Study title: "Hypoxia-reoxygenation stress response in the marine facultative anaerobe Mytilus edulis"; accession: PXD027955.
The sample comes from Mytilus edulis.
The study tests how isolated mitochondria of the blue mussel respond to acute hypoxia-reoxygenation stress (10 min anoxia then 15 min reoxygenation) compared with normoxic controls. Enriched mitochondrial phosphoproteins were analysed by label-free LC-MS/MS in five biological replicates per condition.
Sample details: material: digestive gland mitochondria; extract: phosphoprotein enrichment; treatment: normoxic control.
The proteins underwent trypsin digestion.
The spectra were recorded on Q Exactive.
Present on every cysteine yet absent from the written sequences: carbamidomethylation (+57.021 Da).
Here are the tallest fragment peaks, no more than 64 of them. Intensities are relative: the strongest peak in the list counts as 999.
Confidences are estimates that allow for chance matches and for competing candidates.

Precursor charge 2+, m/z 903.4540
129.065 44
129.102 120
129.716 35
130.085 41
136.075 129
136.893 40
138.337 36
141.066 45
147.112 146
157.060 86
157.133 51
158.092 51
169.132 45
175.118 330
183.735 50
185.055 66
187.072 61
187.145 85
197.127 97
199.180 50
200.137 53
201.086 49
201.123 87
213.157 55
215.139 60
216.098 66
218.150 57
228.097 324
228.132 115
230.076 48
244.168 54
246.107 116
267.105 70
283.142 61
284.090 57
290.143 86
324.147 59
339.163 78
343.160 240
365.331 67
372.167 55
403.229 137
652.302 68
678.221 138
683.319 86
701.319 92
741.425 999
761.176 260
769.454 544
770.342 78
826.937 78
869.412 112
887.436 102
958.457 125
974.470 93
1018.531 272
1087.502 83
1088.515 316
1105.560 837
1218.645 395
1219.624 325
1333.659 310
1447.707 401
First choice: SSALNDLSNYPQLLDR
Conf.: 0.99
Cleavages seen: 10 of 15
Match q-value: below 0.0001
Observed mass: 1804.893 Da
Stretches of unproven order: S1-A3, N9-Y10, P11-L13
Ions assigned: Y immonium = 136.08 | b2-H2O = 157.06 | y1-NH3 = 158.09 | y1 = 175.12 | internal LN-CO = 200.14 | internal LS = 201.12 | b3-H2O = 228.10 | internal LN = 228.13 | internal ND = 230.08 | b3 = 246.11 | y2 = 290.14 | internal LND = 343.16 | y3 = 403.23 | y6 = 741.43 | y8 = 1018.53 | y9 = 1105.56 | y10 = 1218.65 | y11 = 1333.66 | y12 = 1447.71